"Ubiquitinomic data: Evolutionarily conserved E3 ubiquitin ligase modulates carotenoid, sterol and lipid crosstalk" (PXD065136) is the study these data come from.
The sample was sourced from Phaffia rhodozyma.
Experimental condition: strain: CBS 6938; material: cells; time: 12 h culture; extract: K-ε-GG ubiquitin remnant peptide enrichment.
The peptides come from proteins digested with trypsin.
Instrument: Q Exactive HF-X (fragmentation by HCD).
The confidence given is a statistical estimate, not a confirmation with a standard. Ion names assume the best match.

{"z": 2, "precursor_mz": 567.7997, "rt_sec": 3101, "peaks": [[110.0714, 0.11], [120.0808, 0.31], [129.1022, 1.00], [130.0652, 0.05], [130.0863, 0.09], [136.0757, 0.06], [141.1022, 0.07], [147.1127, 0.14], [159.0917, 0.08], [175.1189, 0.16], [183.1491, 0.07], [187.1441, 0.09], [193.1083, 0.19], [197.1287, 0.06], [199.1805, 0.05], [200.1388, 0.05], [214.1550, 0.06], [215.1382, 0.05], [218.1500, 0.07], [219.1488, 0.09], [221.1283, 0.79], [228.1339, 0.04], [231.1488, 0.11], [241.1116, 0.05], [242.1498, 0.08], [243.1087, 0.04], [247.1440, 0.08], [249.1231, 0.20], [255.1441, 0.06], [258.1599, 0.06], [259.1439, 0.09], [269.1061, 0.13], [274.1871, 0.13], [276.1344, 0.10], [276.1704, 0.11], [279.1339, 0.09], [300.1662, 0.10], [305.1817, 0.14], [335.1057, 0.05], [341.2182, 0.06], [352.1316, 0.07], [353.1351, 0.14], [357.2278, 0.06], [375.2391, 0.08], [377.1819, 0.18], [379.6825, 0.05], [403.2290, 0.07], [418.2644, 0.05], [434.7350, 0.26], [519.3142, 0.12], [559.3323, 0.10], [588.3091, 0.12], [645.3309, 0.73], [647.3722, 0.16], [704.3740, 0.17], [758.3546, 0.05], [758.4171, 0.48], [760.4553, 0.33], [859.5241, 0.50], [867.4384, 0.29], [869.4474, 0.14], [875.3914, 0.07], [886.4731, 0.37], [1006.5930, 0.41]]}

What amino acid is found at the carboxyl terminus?
It is arginine (R).

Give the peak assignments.
y1 175.1189 | y2 274.1871 | y3 403.2290 | y5 588.3091 | y6 645.3309 | y7 758.4171 | y8 886.4731 | b2 249.1231 | b3 377.1819 | y8-NH3 869.4474 | y8-H2O++ 434.7350 | a2 221.1283 | internal LGG 228.1339 | internal GGQ 243.1087 | imm F 120.0808

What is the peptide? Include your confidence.
1. TFQLGGQEVR (0.99)
Apparently also in the isolation window: KFVIQTLSAK, charge 2, m/z 567.85; its peaks: y1 147.1127 | y2 218.1500 | b2 276.1704 | y3 305.1817 | b3 375.2391 | y4 418.2644 | y5 519.3142 | y6 647.3722 | y7 760.4553 | y8 859.5241 | y9 1006.5930